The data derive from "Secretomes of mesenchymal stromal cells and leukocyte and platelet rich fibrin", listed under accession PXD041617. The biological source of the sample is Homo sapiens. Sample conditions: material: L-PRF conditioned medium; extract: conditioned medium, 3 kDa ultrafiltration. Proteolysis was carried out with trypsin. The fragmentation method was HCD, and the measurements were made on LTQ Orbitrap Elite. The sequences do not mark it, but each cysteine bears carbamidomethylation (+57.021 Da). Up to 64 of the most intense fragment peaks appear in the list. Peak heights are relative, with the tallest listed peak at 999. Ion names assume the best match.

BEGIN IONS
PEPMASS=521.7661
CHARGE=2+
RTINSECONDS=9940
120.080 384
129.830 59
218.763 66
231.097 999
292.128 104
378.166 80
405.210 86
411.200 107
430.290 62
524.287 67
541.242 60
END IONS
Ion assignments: 120.080 F immonium | 231.097 y2 | 292.128 b3 | 378.166 y3 | 405.210 int(SGFL)
Sequences that fit:
1. FSGFLLFPD (confidence 0.60)
Neutral mass: 1041.518 Da